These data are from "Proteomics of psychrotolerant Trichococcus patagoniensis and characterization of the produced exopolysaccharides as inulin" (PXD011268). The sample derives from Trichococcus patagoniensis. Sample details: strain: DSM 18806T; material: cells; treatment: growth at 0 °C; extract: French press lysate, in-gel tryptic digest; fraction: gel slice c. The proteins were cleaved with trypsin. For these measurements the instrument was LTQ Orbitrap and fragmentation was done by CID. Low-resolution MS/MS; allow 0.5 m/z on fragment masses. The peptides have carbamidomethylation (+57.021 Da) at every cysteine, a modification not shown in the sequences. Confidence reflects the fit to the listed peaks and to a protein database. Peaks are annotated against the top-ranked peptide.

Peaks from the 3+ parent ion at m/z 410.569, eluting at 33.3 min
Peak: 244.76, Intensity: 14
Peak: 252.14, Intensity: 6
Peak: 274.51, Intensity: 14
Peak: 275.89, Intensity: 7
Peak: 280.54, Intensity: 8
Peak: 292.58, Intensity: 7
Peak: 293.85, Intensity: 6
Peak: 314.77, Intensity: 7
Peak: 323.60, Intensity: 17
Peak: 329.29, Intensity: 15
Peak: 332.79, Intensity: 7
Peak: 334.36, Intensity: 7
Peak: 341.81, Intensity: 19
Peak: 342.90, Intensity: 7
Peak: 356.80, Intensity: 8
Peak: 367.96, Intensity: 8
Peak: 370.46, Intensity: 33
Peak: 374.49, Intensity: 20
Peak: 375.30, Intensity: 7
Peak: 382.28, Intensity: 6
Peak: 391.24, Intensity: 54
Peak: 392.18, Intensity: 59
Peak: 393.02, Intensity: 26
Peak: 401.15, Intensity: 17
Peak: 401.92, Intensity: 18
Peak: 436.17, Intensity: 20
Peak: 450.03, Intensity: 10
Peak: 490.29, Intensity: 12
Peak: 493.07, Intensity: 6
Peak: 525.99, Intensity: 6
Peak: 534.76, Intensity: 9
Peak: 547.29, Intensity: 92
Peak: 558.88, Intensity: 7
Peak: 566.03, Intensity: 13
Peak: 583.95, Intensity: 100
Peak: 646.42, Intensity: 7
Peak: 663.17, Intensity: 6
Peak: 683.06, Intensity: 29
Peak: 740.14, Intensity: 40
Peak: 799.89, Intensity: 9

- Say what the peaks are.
  547.29: y5
391.24: y3
370.46: b8^2+
323.60: y6^2+
329.29: b3
490.29: y4
646.42: y6
314.77: y6-18^2+
292.58: b6^2+
382.28: b4-18

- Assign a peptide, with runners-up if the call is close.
  1) QSIAALVGVDTR (high, 99%)

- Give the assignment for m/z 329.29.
  m/z 329.29 represents b3, namely the first 3 residues (QSI), charge 1+.

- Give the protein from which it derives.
  L-lactate dehydrogenase (ldh, A0A2T5IPC0), residues 160 to 171.